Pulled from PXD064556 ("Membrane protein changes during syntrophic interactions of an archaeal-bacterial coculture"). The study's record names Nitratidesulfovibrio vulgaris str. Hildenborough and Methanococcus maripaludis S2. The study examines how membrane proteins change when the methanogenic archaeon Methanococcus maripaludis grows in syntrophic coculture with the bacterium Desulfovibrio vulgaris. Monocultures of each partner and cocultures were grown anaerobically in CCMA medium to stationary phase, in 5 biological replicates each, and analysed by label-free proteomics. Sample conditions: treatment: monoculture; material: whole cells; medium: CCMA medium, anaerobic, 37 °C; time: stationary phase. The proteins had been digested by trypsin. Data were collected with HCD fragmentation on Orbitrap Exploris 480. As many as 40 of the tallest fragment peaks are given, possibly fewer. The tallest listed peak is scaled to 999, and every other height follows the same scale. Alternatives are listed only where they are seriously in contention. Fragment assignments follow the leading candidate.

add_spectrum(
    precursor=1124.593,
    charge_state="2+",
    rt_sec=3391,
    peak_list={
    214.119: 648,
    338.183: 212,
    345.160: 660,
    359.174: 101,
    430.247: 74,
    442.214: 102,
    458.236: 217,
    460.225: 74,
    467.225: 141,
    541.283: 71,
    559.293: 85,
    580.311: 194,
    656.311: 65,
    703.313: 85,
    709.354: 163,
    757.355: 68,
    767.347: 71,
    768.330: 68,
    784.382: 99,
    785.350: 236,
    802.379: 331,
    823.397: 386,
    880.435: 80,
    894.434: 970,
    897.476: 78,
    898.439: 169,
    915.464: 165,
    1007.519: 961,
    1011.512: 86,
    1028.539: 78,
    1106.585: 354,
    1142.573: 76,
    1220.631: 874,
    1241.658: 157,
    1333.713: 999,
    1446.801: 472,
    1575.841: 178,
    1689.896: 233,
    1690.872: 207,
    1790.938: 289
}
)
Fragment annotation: 338.183 -> y2, 467.225 -> y3, 580.311 -> y4, 709.354 -> y5, 823.397 -> y6, 894.434 -> y7, 1007.519 -> y8, 1106.585 -> y9, 1220.631 -> y10, 1333.713 -> y11, 1446.801 -> y12, 1575.841 -> y13, 1689.896 -> y14, 1790.938 -> y15, 214.119 -> b2, 345.160 -> b3, 559.293 -> b5, 802.379 -> b7, 915.464 -> b8, 1028.539 -> b9, 1241.658 -> b11, 541.283 -> b5-H2O, 656.311 -> b6-NH3, 785.350 -> b7-NH3, 898.439 -> b8-NH3, 1011.512 -> b9-NH3, 359.174 -> internal NML, 460.225 -> internal NMLT
First choice: VNMLTNEILNVIANELERY
Probability: 99%
PTMs: none; Chemical formula: C98H162N26O32S; Bonds covered: 16 of 18; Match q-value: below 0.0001; Observed mass: 2247.171 Da; Order not shown by the fragments: V1-N2, R18-Y19